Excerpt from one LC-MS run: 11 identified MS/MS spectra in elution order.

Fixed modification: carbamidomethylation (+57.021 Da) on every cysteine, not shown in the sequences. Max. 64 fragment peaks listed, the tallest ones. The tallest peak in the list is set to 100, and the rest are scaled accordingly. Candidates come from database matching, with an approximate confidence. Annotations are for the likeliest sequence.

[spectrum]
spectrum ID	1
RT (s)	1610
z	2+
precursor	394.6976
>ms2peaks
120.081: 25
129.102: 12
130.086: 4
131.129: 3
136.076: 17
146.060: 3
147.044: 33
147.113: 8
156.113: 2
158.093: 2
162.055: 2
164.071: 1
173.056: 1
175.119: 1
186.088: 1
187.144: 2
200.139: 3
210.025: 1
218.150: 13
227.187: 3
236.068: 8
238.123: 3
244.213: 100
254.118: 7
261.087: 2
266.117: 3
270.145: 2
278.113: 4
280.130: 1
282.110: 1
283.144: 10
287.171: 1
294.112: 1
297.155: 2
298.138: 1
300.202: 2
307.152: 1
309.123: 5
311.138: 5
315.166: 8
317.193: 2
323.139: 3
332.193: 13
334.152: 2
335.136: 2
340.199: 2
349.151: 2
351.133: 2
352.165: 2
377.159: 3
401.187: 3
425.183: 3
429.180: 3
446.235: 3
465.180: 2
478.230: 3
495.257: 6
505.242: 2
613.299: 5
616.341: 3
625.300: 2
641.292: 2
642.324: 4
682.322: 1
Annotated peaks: 175.119: y1 +R | 446.235: y4 +GDV | 616.341: y6 +GL | 173.056: b2 +DG | 158.093: y1-NH3
Top hit: DGGLGDVR
Certainty: 0.90
Alternatives: none in contention
Mods: none; Molecular formula: C31H53N11O13; Share of listed intensity explained: 3%; Protein match: Enhancer of polycomb homolog 1 (Epc1, Q8C9X6); Residues: 429-436

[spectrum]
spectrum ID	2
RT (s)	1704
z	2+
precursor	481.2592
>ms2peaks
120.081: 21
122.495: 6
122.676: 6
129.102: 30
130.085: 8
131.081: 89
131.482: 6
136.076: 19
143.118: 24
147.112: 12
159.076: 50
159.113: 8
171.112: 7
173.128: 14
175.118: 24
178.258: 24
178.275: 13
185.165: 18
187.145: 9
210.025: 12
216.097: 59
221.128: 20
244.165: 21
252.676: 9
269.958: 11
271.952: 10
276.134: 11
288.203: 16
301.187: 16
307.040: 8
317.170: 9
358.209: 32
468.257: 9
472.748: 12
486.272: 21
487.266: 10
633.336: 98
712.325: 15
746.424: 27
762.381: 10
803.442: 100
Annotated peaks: 147.112: y1 +K | 244.165: y2 +P | 358.209: y3 +N | 486.272: y4 +Q | 633.336: y5 +F | 317.170: y5++ | 746.424: y6 +L | 803.442: y7 +G | 159.076: b2 +SA | 216.097: b3 +G | 129.102: y1-H2O | 130.085: y1-NH3 | 468.257: y4-H2O | 131.081: a2 | 472.748: parent-NH3++ | 143.118: int. GL-CO | 171.112: int. GL | 276.134: int. FQ | 120.081: imm F
Top hit: SAGLFQNPK
Certainty: 0.99
Alternatives: none in contention
Mods: none; Molecular formula: C43H68N12O13; Share of listed intensity explained: 69%; Protein match: Copper chaperone for superoxide dismutase (Ccs, Q9WU84); Residues: 233-241

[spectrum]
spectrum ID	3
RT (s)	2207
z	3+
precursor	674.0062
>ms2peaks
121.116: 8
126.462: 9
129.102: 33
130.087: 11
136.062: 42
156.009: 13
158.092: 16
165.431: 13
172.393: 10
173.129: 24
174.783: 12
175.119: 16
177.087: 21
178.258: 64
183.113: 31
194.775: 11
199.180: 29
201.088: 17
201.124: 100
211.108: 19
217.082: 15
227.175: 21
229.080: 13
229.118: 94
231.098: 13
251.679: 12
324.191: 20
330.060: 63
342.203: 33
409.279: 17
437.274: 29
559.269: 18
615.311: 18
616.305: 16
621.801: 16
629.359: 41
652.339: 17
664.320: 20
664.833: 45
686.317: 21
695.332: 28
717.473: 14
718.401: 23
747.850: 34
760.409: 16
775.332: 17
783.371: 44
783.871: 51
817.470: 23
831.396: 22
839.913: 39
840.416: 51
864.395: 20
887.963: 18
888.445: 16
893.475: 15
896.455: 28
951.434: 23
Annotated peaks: 177.087: y2 +AS | 664.320: y6 | 864.395: y8 +EA | 951.434: y9 +S | 747.850: y14++ | 783.371: y15++ +A | 839.913: y16++ +L | 896.455: y17++ +L | 229.118: b2 +EV | 342.203: b3 +L | 695.332: y13-H2O++ | 831.396: y16-NH3++ | 211.108: b2-H2O | 324.191: b3-H2O | 437.274: b4-H2O | 201.124: a2 | 783.871: y15++ isotope | 840.416: y16++ isotope
Top hit: EVLLASQKAESEAKETEAS
Certainty: 0.90
Alternatives: none in contention
Mods: none; Molecular formula: C84H142N22O35; Share of listed intensity explained: 44%; Protein match: Small ribosomal subunit protein bS16m (Mrps16, Q9CPX7); Residues: 117-135

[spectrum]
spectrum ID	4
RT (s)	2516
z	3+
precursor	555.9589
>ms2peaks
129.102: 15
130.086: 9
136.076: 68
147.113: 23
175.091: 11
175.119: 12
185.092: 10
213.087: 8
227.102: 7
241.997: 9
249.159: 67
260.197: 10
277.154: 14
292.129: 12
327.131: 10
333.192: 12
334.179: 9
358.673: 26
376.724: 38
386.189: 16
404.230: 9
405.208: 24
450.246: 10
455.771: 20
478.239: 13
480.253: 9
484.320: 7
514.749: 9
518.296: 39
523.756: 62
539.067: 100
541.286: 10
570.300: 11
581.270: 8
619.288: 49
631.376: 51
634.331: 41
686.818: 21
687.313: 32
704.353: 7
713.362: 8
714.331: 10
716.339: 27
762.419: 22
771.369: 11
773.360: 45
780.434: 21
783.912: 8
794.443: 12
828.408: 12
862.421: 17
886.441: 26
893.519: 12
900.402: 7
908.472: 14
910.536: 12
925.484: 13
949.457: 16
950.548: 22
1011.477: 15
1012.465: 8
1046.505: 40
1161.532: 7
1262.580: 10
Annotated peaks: 175.119: y1 +R | 619.288: y5 | 716.339: y6 +P | 358.673: y6++ | 773.360: y7 +G | 886.441: y8 +L | 783.912: y14++ | 570.300: b5 | 334.179: b6++ +P | 780.434: b7 +L | 893.519: b8 +L | 950.548: b9 +G | 762.419: b7-H2O | 129.102: a2
Top hit: VGERQPLLGPPESMR
Certainty: 0.90
Alternatives: none in contention
Mods: none; Molecular formula: C71H120N22O22S; Share of listed intensity explained: 23%; Protein match: Eukaryotic translation initiation factor 3 subunit C (Eif3c, Q8R1B4); Residues: 718-732

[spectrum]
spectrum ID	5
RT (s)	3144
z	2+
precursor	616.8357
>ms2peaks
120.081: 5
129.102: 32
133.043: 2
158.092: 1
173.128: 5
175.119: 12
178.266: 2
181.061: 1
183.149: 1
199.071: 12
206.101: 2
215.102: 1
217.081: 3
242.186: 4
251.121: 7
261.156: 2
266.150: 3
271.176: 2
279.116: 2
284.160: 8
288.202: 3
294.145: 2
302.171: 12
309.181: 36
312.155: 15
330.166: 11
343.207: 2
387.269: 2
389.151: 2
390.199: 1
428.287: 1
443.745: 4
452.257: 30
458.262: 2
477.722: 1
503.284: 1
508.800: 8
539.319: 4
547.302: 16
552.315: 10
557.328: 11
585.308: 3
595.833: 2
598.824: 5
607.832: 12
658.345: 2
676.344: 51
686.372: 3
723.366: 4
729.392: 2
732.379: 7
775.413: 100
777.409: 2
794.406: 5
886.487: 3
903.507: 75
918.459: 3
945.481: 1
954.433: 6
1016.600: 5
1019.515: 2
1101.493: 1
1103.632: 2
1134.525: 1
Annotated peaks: 175.119: y1 +R | 288.202: y2 +L | 387.269: y3 +V | 547.302: y4 +C | 676.344: y5 +E | 775.413: y6 +V | 903.507: y7 +K | 452.257: y7++ | 1016.600: y8 +I | 508.800: y8++ | 1103.632: y9 +S | 552.315: y9++ | 217.081: b2 +(ac)-SS | 330.166: b3 +I | 458.262: b4 +K | 557.328: b5 +V | 686.372: b6 +E | 158.092: y1-NH3 | 271.176: y2-NH3 | 886.487: y7-NH3 | 443.745: y7-NH3++ | 199.071: b2-H2O | 312.155: b3-H2O | 539.319: b5-H2O | 302.171: a3 | 607.832: parent-H2O++ | 242.186: int. IK | 389.151: int. VEC | 428.287: int. SIKV | 133.043: imm C(cam)
Top hit: (ac)-SSIKVECVLR
Certainty: 0.99
Alternatives: none in contention
Mods: acetylation on the N-terminus; Molecular formula: C52H93N15O17S; Share of listed intensity explained: 72%; Protein match: Regucalcin (Rgn, Q64374); Residues: 2-11

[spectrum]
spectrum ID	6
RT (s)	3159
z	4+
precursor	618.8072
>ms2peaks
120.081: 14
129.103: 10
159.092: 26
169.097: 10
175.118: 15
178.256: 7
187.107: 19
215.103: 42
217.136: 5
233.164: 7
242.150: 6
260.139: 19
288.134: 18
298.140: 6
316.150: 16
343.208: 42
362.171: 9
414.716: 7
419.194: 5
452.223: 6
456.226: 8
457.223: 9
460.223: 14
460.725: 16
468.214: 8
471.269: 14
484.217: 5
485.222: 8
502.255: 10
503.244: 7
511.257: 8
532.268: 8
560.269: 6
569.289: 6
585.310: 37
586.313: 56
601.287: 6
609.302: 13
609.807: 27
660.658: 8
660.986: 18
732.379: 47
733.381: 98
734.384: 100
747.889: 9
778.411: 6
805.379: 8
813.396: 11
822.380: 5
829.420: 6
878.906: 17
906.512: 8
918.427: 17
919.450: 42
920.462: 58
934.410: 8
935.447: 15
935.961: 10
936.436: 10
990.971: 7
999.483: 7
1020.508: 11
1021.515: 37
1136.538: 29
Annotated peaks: 747.889: y13++ | 813.396: y14++ +M | 878.906: y15++ +M | 935.447: y16++ +L | 999.483: y17++ +Q | 215.103: b2 +VD | 362.171: b3 +F | 129.103: y1-H2O | 990.971: y17-NH3++ | 585.310: b5-H2O | 829.420: b7-H2O | 187.107: a2 | 120.081: imm F
Top hit: VDFLQLMMNSHNNSKDKVSHK
Certainty: 0.90
Alternatives: none in contention
Mods: none; Molecular formula: C105H170N32O33S2; Share of listed intensity explained: 18%; Protein match: Cytochrome P450 3A11 (Cyp3a11, Q64459); Residues: 269-289

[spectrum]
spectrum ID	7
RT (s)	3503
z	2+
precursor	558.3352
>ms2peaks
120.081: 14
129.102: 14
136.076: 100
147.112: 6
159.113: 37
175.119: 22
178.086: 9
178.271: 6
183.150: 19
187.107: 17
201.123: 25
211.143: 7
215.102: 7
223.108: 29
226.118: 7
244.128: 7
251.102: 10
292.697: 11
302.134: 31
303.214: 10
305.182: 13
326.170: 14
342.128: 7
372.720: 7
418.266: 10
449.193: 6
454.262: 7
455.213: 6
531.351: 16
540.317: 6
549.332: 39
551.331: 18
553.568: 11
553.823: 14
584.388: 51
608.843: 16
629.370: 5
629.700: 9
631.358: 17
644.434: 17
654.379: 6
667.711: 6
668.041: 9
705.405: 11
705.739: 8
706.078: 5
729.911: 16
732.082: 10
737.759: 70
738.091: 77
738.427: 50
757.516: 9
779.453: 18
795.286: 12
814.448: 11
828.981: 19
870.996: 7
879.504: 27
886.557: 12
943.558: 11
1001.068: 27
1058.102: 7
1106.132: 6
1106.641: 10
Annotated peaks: 147.112: y1 +K | 305.182: y3 +GT | 418.266: y4 +L | 531.351: y5 +L | 644.434: y6 +L | 757.516: y7 +L | 886.557: y8 +E | 129.102: y1-H2O | 342.128: b3-NH3 | 455.213: b4-NH3 | 549.332: parent-H2O++
Top hit: QTELLLLGTK
Certainty: 0.90
Alternatives: none in contention
Mods: none; Molecular formula: C50H90N12O16; Share of listed intensity explained: 13%; Protein match: Peroxisomal sarcosine oxidase (Pipox, Q9D826); Residues: 89-98

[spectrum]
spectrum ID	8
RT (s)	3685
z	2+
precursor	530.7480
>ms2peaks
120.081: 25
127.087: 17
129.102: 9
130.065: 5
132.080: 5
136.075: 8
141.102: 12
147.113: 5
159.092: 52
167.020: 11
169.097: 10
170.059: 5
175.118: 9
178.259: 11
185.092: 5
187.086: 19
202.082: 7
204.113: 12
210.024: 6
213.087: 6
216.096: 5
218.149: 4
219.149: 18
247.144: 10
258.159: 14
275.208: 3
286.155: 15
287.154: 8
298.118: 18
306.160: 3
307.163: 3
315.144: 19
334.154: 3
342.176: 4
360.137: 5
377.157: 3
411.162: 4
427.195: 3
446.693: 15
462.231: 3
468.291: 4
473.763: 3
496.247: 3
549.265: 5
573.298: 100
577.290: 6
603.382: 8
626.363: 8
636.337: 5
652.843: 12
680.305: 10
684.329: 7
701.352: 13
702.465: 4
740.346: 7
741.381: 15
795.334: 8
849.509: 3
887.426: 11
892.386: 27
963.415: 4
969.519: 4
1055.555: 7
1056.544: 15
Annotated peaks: 175.118: y1 +R | 573.298: y5 | 287.154: y5++ | 701.352: y6 +Q | 887.426: y7 +W | 360.137: b2 +(ac)-MW | 286.155: y2-H2O | 684.329: y6-NH3 | 342.176: y6-H2O++ | 159.092: imm W
Top hit: (ac)-MWQPATER
Certainty: 0.95
Alternatives: none in contention
Mods: acetylation on the N-terminus; Molecular formula: C46H69N13O14S; Share of listed intensity explained: 32%; Protein match: PTB-containing, cubilin and LRP1-interacting protein (Pid1, Q3UBG2); Residues: 1-8

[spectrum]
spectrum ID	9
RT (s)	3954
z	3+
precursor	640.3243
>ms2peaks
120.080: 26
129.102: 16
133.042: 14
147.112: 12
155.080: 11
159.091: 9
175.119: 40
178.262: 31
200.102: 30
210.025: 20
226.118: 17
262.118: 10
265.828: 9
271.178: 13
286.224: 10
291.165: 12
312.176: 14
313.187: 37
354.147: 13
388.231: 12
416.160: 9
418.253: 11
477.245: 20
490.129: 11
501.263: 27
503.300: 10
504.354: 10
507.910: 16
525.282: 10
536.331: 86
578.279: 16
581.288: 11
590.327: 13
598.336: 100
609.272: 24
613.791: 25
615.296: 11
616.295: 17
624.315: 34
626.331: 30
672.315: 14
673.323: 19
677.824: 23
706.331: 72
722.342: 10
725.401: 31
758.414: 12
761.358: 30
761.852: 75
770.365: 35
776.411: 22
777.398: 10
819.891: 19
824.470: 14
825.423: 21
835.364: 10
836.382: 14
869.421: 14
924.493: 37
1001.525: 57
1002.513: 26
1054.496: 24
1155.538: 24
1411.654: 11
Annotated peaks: 147.112: y1 +K | 291.165: y3 +GS | 477.245: y4 +W | 590.327: y5 +L | 776.411: y6 +W | 1001.525: y8 +PQ | 501.263: y8++ | 581.288: y9++ +C | 503.300: b4 | 758.414: b7 +PSA | 129.102: y1-H2O | 120.080: imm F | 133.042: imm C(cam) | 159.091: imm W
Top hit: IKNFPSACPQWLWGSK
Certainty: 0.99
Alternatives: none in contention
Mods: only the fixed ones; Molecular formula: C90H131N23O22S; Share of listed intensity explained: 18%
Likely co-fragmented peptide: AGAPPGLFNVVQGGAATGQFLCHHR (4+), giving 175.119: y1 | 200.102: b3 | 312.176: y2 | 609.272: y4 | 825.423: b9 | 869.421: y6 | 924.493: b10 | 1054.496: y8

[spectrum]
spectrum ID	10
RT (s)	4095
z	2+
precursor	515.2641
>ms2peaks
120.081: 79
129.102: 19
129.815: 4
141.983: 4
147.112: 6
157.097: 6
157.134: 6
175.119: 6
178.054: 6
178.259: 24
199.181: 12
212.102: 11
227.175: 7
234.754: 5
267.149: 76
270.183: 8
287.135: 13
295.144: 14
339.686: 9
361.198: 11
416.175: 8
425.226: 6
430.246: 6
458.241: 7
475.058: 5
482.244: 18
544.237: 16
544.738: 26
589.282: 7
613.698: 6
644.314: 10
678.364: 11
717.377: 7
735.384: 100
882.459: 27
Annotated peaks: 147.112: y1 +K | 425.226: y3 +FM | 482.244: y4 +G | 678.364: y6 +PV | 339.686: y6++ | 735.384: y7 +G | 882.459: y8 +F | 295.144: b2 +FF | 129.102: y1-H2O | 267.149: a2 | 157.097: int. VG | 120.081: imm F
Top hit: FFGPVGFMK
Certainty: 0.99
Alternatives: none in contention
Mods: none; Molecular formula: C52H72N10O10S; Share of listed intensity explained: 63%; Protein match: Cytochrome P450 3A25 (Cyp3a25, O09158); Residues: 107-115

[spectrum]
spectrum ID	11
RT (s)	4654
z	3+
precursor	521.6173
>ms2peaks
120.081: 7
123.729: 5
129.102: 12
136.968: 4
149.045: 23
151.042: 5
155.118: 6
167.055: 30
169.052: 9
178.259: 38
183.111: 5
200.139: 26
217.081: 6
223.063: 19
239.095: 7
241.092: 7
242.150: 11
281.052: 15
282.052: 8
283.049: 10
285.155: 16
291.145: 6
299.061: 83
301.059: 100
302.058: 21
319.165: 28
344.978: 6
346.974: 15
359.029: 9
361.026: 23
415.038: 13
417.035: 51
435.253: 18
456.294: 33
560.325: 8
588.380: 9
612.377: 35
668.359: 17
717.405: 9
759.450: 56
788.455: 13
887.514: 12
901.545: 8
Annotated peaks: 588.380: y5 | 717.405: y6 +E | 788.455: y7 +A | 901.545: y8 +L | 560.325: y10++ +AF | 668.359: y12++ +TD | 129.102: y1-H2O | 200.139: a2 | 120.081: imm F
Top hit: NLTDAFLAEIEKAK
Certainty: 0.90
Alternatives: none in contention
Mods: none; Molecular formula: C70H115N17O23; Share of listed intensity explained: 13%

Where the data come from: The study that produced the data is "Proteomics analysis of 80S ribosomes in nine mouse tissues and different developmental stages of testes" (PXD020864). The sample was sourced from Mus musculus. The study profiles the protein composition of 80S monosomes purified from nine adult mouse tissues to look for tissue-specific ribosome heterogeneity. It also profiles testes at 1, 2, 3 and 4 weeks after birth to follow ribosome composition during testis development. Conditions of this sample: material: liver; time: adult; extract: 80S ribosome (monosome) proteins. The digesting enzyme was trypsin. MS2 spectra: HCD, acquired on Orbitrap Fusion Lumos.